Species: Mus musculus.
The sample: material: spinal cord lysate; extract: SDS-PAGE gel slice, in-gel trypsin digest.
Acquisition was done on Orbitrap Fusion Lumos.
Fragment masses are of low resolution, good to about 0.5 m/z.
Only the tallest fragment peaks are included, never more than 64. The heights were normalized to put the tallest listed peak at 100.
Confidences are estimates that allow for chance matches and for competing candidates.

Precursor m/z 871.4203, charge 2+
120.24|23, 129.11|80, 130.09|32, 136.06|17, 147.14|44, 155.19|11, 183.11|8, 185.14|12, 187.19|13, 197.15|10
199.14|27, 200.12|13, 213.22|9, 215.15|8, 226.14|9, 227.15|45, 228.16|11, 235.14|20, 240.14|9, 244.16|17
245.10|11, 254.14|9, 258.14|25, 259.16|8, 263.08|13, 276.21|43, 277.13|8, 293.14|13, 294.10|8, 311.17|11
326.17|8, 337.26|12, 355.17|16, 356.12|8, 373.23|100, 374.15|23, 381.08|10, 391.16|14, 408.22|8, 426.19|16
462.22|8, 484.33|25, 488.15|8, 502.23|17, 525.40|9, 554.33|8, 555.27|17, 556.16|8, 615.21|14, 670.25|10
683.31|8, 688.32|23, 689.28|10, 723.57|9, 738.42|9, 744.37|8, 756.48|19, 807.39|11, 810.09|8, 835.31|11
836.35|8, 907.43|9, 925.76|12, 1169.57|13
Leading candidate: (-nh3)-QSVFKDFYELEPEK (probable)
Theoretical neutral mass: 1740.8247 Da
Explained intensity: 51%
Cleavages seen: 10 of 13
From protein: Glycogen phosphorylase, brain form (Pygb, Q8CI94)
Residues: 466-479
Residues the ladder does not order: Q1-S2, V3-K5
Peak annotations: y_3 = 373.23; y_1-H2O = 129.11; y_1 = 147.14; y_2 = 276.21; b_2 = 199.14; y_2-H2O = 258.14; b_6 = 688.32; y_3 iso1 = 374.15; F immonium = 120.24; y_4 = 502.23; Y immonium = 136.06; b_5-H2O = 555.27; y_3-H2O = 355.17; y_5 = 615.21; y_9 = 1169.57; b_7 = 835.31; b_6 iso1 = 689.28; b_6-H2O = 670.25; y_7 = 907.43; y_6 = 744.37; b_5-H2O iso1 = 556.16